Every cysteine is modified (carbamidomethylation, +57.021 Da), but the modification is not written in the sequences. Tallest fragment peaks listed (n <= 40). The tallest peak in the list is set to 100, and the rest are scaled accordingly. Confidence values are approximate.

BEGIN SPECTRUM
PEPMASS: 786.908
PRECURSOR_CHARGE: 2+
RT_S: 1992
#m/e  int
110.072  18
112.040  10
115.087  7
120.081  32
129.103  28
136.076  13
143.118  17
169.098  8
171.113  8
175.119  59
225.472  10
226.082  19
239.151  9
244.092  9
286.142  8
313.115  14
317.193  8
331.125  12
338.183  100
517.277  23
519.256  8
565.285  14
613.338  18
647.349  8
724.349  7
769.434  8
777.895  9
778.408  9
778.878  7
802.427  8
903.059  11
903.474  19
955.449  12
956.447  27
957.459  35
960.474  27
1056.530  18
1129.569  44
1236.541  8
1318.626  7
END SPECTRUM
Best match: VRELDALSGDAEAAR, 90%
PTMs: none | Cleavages seen: 4 of 14 | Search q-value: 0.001 | Protein match: SDR family oxidoreductase (OGH68_07975, A0ABY6I3E0) | Measured neutral mass: 1571.801 Da | Residues whose order the peaks leave open: V1-D5, A6-D10, A11-E12
Matched peaks: y1 = 175.119, y10 = 960.474, y5 = 517.277, b10 = 1056.530, b5 = 613.338, int(SGDA) = 331.125, b2-NH3 = 239.151, p-H2O++ = 777.895, int(GDA) = 244.092, y3 = 317.193

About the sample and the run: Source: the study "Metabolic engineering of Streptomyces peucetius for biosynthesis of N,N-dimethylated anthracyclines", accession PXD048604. Derived from Streptomyces peucetius subsp. caesius. The proteins underwent trypsin digestion. The fragmentation method was HCD, and the measurements were made on Q Exactive HF.